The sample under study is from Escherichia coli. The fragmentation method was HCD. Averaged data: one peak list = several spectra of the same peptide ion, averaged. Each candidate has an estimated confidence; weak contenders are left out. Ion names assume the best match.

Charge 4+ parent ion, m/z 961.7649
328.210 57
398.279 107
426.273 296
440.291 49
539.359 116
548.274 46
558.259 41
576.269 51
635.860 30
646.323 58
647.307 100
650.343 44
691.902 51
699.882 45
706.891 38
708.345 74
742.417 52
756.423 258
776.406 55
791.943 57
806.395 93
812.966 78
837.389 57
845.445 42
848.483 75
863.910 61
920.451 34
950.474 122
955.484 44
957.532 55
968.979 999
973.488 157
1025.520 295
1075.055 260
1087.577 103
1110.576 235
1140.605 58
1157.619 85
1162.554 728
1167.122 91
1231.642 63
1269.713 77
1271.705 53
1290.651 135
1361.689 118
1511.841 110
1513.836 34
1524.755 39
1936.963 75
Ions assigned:
y6 708.35
y7 837.39
y8 950.47
y10 1162.55
y11 1290.65
y12 1361.69
y13 1524.76
y14++ 806.40
y15++ 863.91
y16++ 920.45
y17 1936.96
y17++ 968.98
y17+++ 646.32
y18++ 1025.52
y19++ 1075.06
y20++ 1110.58
y21++ 1167.12
y22++ 1231.64
b4 426.27
b5 539.36
b12 1269.71
b13++ 691.90
b14 1511.84
b14++ 756.42
b15++ 812.97
b16++ 848.48
a4 398.28
internal INVI 440.29
internal PLDSY 576.27
internal PLDSYA 647.31
Match: VINVIN(deam)GKTDTLLEIAVLPLDSYAKPDIEANYQGR (99%)
Calculated mass: 3843.0306 Da
Matched intensity: 82%
Order not fixed by the main ion series: V1-V4, N6-L12, P26-D27, A30-R35